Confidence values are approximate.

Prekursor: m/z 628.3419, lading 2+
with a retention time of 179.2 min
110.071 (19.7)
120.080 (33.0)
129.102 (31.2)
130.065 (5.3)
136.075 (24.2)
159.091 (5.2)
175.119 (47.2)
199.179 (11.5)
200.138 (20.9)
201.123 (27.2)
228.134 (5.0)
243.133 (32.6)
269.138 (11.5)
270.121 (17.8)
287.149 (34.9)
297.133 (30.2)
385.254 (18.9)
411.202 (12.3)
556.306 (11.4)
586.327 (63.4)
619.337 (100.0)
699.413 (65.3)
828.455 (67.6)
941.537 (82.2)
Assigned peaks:
y1 175.12
y3 385.25
y5 586.33
y6 699.41
y7 828.46
y8 941.54
b2-H2O 297.13
b3-NH3 411.20
a2 287.15
prec-H2O++ 619.34
int. LS 201.12
int. LE 243.13
Imm-W 159.09
Putative peptide: QWLELSNPLR
ID confidence: 99%
Alternatives: none in contention
Molecular formula: C57H90N16O16 | Calculated mass: 1254.6721 Da | Mass error: -2.2 ppm | Share of listed intensity explained: 75% | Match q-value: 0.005 | Source protein: CN hydrolase domain-containing protein (PP_2005, Q88LD0) | Taxon: Pseudomonas putida | Measured neutral mass: 1254.669 Da | Stretches of unproven order: Q1-W2, S6-N7, P8-L9

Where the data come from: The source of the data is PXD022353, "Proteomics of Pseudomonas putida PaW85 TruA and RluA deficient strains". The specimen is from Pseudomonas putida KT2440. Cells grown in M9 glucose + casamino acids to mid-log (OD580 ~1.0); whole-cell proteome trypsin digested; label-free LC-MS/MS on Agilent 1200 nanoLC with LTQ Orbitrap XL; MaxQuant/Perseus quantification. Conditions of this sample: strain: PaW85 (KT2440 isogenic); material: whole cells; genotype: truA deletion; medium: M9 glucose + casamino acids; time: mid-log phase. Digestion protease: trypsin. Mass spectrometer used: LTQ Orbitrap XL.